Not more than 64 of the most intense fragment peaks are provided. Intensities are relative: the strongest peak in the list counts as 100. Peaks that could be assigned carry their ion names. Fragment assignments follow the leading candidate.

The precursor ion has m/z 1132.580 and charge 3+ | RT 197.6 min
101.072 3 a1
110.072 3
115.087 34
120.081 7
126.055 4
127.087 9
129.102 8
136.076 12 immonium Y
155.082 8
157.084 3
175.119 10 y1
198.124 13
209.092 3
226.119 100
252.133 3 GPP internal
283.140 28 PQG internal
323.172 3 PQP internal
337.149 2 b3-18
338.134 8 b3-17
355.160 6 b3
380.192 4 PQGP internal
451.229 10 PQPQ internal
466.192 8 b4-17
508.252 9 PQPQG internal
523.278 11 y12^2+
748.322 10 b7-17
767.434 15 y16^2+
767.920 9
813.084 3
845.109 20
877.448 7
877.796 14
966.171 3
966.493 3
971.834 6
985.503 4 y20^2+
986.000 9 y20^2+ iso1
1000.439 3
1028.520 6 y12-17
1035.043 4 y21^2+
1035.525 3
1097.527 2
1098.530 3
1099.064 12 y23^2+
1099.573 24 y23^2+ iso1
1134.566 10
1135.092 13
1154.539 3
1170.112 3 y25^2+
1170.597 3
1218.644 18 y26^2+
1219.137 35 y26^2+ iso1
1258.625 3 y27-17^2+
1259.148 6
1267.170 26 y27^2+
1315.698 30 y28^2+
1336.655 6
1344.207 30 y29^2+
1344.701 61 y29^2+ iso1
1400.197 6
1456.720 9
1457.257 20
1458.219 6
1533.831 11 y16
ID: QEPQPQGPPPAAGAVASYDYLVIGGGSGGLASARR at M+1 (fairly confident)
Modifications: none | Elemental formula: C148H232N44O48 | Calculated monoisotopic mass: 3393.7066 Da | Intensity explained: 54% | Cleavages seen: 12 of 34 | Source protein: Glutathione reductase, mitochondrial (GSR, P00390) | Position in protein: 48-82

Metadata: Material from Homo sapiens was analysed. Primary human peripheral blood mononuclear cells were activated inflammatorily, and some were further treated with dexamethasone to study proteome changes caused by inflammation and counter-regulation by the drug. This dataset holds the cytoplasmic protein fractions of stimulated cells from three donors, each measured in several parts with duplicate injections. The sample: material: peripheral blood mononuclear cells; treatment: inflammatory stimulation; extract: cytoplasmic protein fraction; method: Q Exactive, shotgun LC-MS/MS. Protein digestion was performed with trypsin. The experiment used HCD for fragmentation.